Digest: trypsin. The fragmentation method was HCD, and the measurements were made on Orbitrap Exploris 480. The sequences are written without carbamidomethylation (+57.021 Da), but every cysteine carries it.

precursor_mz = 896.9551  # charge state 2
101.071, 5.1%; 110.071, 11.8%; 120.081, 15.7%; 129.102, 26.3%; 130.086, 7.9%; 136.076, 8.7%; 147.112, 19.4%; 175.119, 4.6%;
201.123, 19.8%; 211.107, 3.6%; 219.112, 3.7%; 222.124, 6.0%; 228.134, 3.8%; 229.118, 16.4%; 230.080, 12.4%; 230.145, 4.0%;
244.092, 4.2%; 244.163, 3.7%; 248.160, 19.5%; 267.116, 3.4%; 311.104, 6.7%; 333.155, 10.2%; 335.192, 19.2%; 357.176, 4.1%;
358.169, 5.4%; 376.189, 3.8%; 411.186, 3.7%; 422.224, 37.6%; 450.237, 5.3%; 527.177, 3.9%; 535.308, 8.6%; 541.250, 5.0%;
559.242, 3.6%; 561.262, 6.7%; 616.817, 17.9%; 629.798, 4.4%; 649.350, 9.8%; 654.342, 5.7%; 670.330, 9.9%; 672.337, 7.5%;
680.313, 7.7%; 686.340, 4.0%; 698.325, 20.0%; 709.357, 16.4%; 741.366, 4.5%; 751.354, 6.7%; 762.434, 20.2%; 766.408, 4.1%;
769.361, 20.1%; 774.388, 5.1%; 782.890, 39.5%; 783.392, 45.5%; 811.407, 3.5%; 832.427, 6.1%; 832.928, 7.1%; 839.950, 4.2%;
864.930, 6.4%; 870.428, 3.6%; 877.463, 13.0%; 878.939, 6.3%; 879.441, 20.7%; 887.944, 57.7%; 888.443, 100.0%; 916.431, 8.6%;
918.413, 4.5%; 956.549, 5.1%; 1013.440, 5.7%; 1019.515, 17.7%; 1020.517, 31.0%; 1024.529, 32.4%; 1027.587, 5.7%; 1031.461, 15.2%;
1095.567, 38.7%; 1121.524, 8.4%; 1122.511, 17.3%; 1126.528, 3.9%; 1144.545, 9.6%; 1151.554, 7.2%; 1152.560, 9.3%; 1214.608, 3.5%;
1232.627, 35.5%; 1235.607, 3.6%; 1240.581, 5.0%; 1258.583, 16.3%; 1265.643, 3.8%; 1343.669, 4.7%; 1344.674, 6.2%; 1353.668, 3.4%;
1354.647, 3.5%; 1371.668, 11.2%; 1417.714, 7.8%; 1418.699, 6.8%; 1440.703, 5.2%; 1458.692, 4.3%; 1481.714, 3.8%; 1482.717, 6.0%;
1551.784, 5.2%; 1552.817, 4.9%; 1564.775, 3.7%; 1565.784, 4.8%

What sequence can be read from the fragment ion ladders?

With m/z 896.9551 and charge 2+, the precursor has a neutral mass of 1791.896 Da.

y ions read from the C-terminal end; the starting point is water plus a proton (19.018):
y1 147.112: +128.094 = K
y2 248.160: +101.048 = T
y3 335.192: +87.032 = S
y4 422.224: +87.032 = S
y5 535.308: +113.084 = L/I
y6 649.350: +114.042 = N
y7 762.434: +113.084 = L/I
y8 877.463: +115.029 = D
y9 1024.529: +147.066 = F
y10 1095.567: +71.038 = A
y11 1232.627: +137.060 = H
y13 1417.714: +185.087 = a gap consistent with A + N, or G + Q
y14 1564.775: +147.061 = F
Last y -> MH+ (whole peptide): 228.13 = a gap consistent with D + L/I, or E + V

b series, N-terminal residue first, counted from a proton (1.007):
b2 229.118: +228.111 = a gap consistent with D + L/I, or E + V, or M + P
b3 376.189: +147.071 = F
b5 561.262: +185.073 = a gap consistent with A + N, or G + Q
b6 698.325: +137.063 = H
b7 769.361: +71.036 = A
b8 916.431: +147.070 = F
b9 1031.461: +115.030 = D
b10 1144.545: +113.084 = L/I
b11 1258.583: +114.038 = N
b12 1371.668: +113.085 = L/I
b13 1458.692: +87.024 = S
Beyond the last b ion, up to the whole peptide (MH+, less water): 316.20 = an unread stretch

Reading, N- to C-terminus: {228.111}F{185.073}HAFDLNLSSTK (unresolved stretches are given as masses). Leu and Ile weigh the same, so both are written L.

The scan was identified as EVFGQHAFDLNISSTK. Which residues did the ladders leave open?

- EV: calculated 228.111, observed 228.111
- GQ: calculated 185.080, observed 185.073
Calculated mass 1791.879 Da; observed 1791.896 Da.

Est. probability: 90%
Fragment matches:
- 147.112: y1
- 248.160: y2
- 335.192: y3
- 422.224: y4
- 535.308: y5
- 649.350: y6
- 762.434: y7
- 877.463: y8
- 1024.529: y9
- 1095.567: y10
- 1232.627: y11
- 616.817: y11(2+)
- 1417.714: y13
- 709.357: y13(2+)
- 1564.775: y14
- 782.890: y14(2+)
- 832.427: y15(2+)
- 229.118: b2
- 376.189: b3
- 561.262: b5
- 698.325: b6
- 769.361: b7
- 916.431: b8
- 1031.461: b9
- 1144.545: b10
- 1258.583: b11
- 629.798: b11(2+)
- 1371.668: b12
- 686.340: b12(2+)
- 1458.692: b13
- 129.102: y1-18
- 130.086: y1-17
- 1214.608: y11-18
- 1343.669: y12-17
- 672.337: y12-17(2+)
- 211.107: b2-18
- 680.313: b6-18
- 751.354: b7-18
- 1013.440: b9-18
- 1126.528: b10-18
- 1240.581: b11-18
- 1353.668: b12-18
- 1354.647: b12-17
- 201.123: a2
- 670.330: a6
- 741.366: a7
- 887.944: precursor-18(2+)
- 219.112: int AF
- 228.134: int LN
- 333.155: int FGQ
- 101.071: immonium Q
- 110.071: immonium H
- 120.081: immonium F
- 783.392: y14(2+) 13C
- 832.928: y15(2+) 13C
- 888.443: precursor-18(2+) 13C
- 1344.674: y12-17 13C
- 1565.784: y14 13C